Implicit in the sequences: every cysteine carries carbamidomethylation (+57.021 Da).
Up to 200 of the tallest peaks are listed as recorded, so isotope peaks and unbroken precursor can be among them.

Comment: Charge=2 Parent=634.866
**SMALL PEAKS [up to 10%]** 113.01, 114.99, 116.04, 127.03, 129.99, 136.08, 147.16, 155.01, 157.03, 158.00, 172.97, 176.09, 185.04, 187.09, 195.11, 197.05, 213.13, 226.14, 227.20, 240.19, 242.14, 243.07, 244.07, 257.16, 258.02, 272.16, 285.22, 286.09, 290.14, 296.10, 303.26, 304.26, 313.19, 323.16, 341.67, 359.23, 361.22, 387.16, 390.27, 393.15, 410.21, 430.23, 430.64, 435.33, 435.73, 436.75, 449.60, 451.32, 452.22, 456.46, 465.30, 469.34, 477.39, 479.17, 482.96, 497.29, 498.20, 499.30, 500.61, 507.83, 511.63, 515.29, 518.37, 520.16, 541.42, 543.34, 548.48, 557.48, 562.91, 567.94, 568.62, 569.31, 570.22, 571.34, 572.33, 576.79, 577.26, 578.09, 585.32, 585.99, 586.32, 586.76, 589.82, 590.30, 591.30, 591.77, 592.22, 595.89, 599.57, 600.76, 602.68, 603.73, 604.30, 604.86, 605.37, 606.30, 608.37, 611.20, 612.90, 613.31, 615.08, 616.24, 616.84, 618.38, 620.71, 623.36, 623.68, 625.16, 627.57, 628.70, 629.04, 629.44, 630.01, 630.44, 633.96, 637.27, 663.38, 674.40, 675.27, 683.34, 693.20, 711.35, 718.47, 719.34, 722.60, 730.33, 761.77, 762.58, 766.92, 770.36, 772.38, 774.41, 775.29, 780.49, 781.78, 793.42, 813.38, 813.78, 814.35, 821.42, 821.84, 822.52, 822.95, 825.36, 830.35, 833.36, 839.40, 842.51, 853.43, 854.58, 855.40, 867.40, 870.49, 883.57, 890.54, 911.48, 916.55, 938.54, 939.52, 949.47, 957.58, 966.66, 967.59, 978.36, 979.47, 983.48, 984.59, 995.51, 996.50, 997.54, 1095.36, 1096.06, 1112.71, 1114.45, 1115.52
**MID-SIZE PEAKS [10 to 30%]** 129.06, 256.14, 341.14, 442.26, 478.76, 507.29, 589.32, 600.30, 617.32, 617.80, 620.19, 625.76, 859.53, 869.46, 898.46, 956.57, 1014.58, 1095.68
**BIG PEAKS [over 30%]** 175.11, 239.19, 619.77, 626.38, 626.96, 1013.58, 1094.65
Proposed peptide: VRGPPVSCIKR [0.99]
Mods: only the fixed ones
Intensity explained: 30%
Bonds covered: 8 of 10
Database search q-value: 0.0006
Protein's organism: Homo sapiens
Order not fixed by the main ion series: V1-R2, S7-C8
Peak labels: 175.11 y1, 239.19 b2-NH3, 256.14 b2, 303.26 y2, 313.19 b3, 478.76 y8++, 507.29 b5, 589.32 b6-NH3, 625.76 p-H2O++, 663.38 y5, 853.43 b8, 854.58 b8 isotope, 859.53 y7, 949.47 b9-NH3, 956.57 y8, 957.58 y8 isotope, 966.66 b9, 967.59 b9 isotope, 1013.58 y9, 1014.58 y9 isotope, 1094.65 b10

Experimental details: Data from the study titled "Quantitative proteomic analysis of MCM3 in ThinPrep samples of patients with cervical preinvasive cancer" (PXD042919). The sample comes from Homo sapiens. The sample: material: cervical cytology cells (ThinPrep liquid-based sample); method: Orbitrap Fusion, DDA. Cleavage enzyme: trypsin. Fragment tolerance: 0.5 m/z.